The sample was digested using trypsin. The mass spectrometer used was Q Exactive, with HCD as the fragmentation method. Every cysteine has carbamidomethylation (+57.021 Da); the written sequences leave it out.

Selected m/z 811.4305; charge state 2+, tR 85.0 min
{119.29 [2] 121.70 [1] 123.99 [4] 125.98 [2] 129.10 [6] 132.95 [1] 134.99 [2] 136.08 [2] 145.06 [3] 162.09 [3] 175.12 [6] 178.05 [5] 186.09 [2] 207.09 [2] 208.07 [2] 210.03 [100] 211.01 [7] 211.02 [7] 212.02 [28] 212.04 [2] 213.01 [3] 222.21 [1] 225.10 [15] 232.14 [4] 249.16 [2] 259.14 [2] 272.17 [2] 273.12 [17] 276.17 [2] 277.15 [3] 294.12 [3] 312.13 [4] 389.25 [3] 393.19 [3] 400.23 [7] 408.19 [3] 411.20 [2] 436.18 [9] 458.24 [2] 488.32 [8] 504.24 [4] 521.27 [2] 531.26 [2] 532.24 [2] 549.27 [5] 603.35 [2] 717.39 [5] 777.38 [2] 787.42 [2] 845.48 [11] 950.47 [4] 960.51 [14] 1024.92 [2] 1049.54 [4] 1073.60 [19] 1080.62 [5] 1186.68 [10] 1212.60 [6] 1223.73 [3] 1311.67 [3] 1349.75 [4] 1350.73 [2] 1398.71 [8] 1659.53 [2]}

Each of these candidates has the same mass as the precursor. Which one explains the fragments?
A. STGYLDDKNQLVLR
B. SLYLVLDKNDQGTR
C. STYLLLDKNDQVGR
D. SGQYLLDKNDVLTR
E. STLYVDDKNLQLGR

D

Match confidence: very high, 99%
Fragment matches: 136.08 = Y immonium | 145.06 = b2 | 175.12 = y1 | 259.14 = y2-NH3 | 273.12 = b3 | 276.17 = y2 | 389.25 = y3 | 408.19 = a4 | 436.18 = b4 | 488.32 = y4 | 521.27 = a5 | 531.26 = b5-H2O | 532.24 = b5-NH3 | 549.27 = b5 | 603.35 = y5 | 717.39 = y6 | 777.38 = b7 | 845.48 = y7 | 960.51 = y8 | 1073.60 = y9 | 1186.68 = y10 | 1349.75 = y11
Another precursor seems to contribute: SHSVYVYNVNLDGR (2+, m/z 811.90): 225.10 = b2 | 232.14 = y2 | 312.13 = b3 | 411.20 = b4 | 950.47 = y8 | 1049.54 = y9 | 1212.60 = y10 | 1311.67 = y11 | 1398.71 = y12